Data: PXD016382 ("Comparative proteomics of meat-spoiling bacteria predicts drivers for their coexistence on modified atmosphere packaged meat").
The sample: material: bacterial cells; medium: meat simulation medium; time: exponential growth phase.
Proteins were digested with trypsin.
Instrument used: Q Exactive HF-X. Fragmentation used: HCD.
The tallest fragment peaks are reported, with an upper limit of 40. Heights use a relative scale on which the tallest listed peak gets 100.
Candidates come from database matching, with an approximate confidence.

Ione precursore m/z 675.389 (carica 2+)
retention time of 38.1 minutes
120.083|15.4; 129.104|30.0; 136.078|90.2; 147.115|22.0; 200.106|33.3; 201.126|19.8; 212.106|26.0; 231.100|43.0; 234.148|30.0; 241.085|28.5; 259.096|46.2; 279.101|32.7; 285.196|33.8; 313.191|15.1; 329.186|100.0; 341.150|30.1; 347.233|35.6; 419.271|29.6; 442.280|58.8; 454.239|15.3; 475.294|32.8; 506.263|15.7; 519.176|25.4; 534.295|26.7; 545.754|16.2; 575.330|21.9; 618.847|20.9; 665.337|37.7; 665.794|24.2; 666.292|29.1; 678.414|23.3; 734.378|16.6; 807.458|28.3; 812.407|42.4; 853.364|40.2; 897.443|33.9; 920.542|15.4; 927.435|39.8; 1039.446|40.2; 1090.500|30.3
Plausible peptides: {"ISTGAIEHVPVAR": "90%"}
Modified residues: none
Theoretical neutral mass: 1348.7463 Da
Explained intensity: 15%
Cleavages seen: 6 of 12
Peaks accounted for:
  442.28 y4
  678.41 y6
  807.46 y7
  920.54 y8
  575.33 y11^2
  618.85 y12^2
  201.13 b2